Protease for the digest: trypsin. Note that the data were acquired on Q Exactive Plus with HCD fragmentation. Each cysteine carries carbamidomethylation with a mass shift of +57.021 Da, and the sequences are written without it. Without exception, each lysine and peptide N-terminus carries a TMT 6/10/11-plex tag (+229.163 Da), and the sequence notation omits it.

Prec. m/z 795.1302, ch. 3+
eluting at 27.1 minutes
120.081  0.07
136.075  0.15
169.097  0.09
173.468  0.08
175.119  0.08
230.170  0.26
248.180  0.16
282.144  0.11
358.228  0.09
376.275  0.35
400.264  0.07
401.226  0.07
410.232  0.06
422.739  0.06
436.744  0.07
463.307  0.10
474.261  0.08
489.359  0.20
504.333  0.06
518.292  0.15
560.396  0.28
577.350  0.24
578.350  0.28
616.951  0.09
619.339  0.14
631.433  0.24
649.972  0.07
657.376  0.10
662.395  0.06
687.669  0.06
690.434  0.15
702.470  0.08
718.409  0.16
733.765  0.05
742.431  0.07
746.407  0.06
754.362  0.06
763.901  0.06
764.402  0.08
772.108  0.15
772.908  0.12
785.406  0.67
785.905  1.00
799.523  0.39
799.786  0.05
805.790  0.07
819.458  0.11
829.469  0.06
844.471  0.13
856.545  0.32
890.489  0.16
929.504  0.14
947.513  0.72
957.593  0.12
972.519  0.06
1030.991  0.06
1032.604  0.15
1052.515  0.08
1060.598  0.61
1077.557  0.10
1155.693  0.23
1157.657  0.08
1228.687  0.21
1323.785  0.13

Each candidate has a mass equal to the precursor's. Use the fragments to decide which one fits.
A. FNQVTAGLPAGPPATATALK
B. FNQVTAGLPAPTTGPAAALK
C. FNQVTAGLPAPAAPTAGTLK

FNQVTAGLPAPTTGPAAALK, listed as B. The counts of b and y ions that match are 15 for A, 21 for B and 14 for C.

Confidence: 0.99
Annotated peaks: [(120.081, "imm(F)"), (169.097, "int. PA"), (230.170, "cleaved tag"), (376.275, "y1"), (400.264, "y6++"), (489.359, "y2"), (560.396, "y3"), (578.350, "y10++"), (619.339, "b3"), (631.433, "y4"), (662.395, "y12++"), (702.470, "y5"), (718.409, "b4"), (799.523, "y6"), (819.458, "b5"), (856.545, "y7"), (890.489, "b6"), (929.504, "b7-H2O"), (947.513, "b7"), (957.593, "y8"), (1032.604, "a8"), (1060.598, "b8"), (1155.693, "y10"), (1157.657, "b9"), (1228.687, "b10"), (1323.785, "y12")]